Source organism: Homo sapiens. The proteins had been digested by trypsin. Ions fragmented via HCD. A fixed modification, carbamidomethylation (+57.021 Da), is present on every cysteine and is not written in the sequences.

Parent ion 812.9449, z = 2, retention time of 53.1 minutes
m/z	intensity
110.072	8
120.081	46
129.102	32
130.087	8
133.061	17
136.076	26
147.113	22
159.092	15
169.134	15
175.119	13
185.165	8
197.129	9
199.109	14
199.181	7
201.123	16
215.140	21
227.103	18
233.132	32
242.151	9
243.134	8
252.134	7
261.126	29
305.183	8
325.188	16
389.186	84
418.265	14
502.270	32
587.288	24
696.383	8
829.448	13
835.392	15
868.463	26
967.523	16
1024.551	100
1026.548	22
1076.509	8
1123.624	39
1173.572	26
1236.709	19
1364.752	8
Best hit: M[Oxidation]LQLVGVTAMFIASK
Estimated confidence: secure, 99%
Modified residues: oxidation on M1
Mass error: +1.5 ppm
Matched intensity: 67%
Bond coverage: 10 of 14
Protein's organism: Homo sapiens
Measured neutral mass: 1623.875 Da
Order not shown by the fragments: M1-L2, T8-A9, M10-F11, A13-S14
Labelled peaks:
110.072	8	?
120.081	46	Imm-F
129.102	32	y1-H2O
130.087	8	y1-NH3
133.061	17	?
136.076	26	?
147.113	22	y1
159.092	15	?
169.134	15	?
175.119	13	?
185.165	8	?
197.129	9	b2-CH4SO
199.109	14	?
199.181	7	?
201.123	16	internal VT
215.140	21	?
227.103	18	?
233.132	32	a2
242.151	9	internal LQ
243.134	8	?
252.134	7	?
261.126	29	b2
305.183	8	y3
325.188	16	b3-CH4SO
389.186	84	b3
418.265	14	y4
502.270	32	b4
587.288	24	?
696.383	8	y6
829.448	13	?
835.392	15	?
868.463	26	y8
967.523	16	y9
1024.551	100	y10
1026.548	22	?
1076.509	8	?
1123.624	39	y11
1173.572	26	?
1236.709	19	y12
1364.752	8	y13